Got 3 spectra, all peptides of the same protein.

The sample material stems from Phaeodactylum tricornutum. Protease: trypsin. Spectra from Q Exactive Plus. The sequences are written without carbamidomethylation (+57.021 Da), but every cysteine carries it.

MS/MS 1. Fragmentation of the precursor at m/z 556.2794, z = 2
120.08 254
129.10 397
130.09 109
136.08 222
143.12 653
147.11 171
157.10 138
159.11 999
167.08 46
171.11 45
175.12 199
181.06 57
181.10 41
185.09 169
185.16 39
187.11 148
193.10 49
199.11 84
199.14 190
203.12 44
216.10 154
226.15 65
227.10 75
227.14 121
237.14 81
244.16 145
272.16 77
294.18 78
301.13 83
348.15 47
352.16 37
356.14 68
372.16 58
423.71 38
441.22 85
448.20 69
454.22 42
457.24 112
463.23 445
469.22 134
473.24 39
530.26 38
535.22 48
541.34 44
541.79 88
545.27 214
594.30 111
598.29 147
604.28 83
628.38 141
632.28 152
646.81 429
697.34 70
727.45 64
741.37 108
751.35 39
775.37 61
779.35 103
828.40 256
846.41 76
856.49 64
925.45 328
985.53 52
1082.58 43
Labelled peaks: 120.08 -> immonium F | 129.10 -> y1-H2O+ | 130.09 -> y1-NH3+ | 136.08 -> immonium Y | 147.11 -> y1+ | 159.11 -> a2+ | 187.11 -> b2+ | 294.18 -> y2+ | 372.16 -> int(SFH) | 448.20 -> int(FHY) | 454.22 -> y7-H2O++ | 457.24 -> y3+ | 463.23 -> y7++ | 469.22 -> int(PSFH) | 594.30 -> y4+ | 632.28 -> int(PSFHY) | 741.37 -> y5+ | 779.35 -> int(PSFHYF) | 828.40 -> y6+ | 925.45 -> y7+
Possible identities:
1) SVPSFHYFK (fairly confident, 90%)

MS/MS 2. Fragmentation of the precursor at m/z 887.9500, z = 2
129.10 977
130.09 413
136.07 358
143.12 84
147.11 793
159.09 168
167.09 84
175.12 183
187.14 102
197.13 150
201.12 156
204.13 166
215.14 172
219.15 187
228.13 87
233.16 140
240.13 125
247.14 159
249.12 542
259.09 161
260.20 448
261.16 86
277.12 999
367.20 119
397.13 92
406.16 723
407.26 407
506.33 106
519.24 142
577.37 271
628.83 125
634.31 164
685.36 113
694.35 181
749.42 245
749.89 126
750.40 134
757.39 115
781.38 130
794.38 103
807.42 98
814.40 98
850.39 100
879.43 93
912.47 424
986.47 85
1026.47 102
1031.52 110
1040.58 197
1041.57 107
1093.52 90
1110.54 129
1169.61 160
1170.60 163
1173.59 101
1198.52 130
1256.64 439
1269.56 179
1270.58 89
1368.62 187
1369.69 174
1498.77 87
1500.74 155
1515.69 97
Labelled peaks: 129.10 -> y1-H2O+ | 130.09 -> y1-NH3+ | 136.07 -> immonium Y | 147.11 -> y1+ | 201.12 -> int(LS) | 219.15 -> int(VF-CO) | 233.16 -> int(FL-CO) | 247.14 -> int(VF) | 249.12 -> a2+ | 259.09 -> int(EE) | 260.20 -> y2+ | 261.16 -> int(FL) | 277.12 -> b2+ | 406.16 -> b3+ | 407.26 -> y3+ | 506.33 -> y4+ | 519.24 -> b4+ | 577.37 -> y5+ | 628.83 -> y11++ | 685.36 -> y12++ | 749.42 -> y7+ | 749.89 -> y13++ | 814.40 -> y14++ | 879.43 -> prec-NH3++ | 912.47 -> y8+ | 1026.47 -> b8+ | 1169.61 -> y10+ | 1198.52 -> b10+ | 1256.64 -> y11+ | 1269.56 -> b11+ | 1368.62 -> b12+ | 1498.77 -> y13+ | 1515.69 -> b13+
Possible identities:
1) FEELSEKYGDAVFLK (confident, 99%)

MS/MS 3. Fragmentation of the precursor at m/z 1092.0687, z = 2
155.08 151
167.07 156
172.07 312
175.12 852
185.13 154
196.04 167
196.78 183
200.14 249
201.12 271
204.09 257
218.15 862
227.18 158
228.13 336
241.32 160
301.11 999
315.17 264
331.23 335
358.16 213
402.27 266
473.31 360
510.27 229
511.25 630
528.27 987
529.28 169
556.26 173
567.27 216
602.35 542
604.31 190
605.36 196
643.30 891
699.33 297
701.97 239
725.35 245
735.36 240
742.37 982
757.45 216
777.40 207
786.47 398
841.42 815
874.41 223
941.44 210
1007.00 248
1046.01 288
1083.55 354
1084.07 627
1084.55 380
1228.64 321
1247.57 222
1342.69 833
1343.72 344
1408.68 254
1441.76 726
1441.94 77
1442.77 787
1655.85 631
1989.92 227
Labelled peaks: 172.07 -> b2+ | 185.13 -> int(AI) | 200.14 -> y2-H2O+ | 201.12 -> y2-NH3+ | 218.15 -> y2+ | 301.11 -> b3+ | 315.17 -> int(GEK) | 331.23 -> y3+ | 402.27 -> y4+ | 473.31 -> y5+ | 510.27 -> b5-H2O+ | 511.25 -> b5-NH3+ | 528.27 -> b5+ | 602.35 -> y6+ | 643.30 -> b6+ | 699.33 -> b14++ | 725.35 -> b7-NH3+ | 742.37 -> b7+ | 786.47 -> y8+ | 1228.64 -> y13+ | 1342.69 -> y14+ | 1441.76 -> y15+ | 1442.77 -> y15+ isotope | 1655.85 -> y17+
Possible identities:
1) NGEKVDVVNGANAEAIEAAIAK (confident, 99%)

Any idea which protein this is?
Thioredoxin domain-containing protein (PTTT1_LOCUS14042, A0A8J9X0Y8).

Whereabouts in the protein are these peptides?
FEELSEKYGDAVFLK (106-120), SVPSFHYFK (140-148), NGEKVDVVNGANAEAIEAAIAK (149-170).

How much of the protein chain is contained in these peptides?
46 of its 175 residues (26%).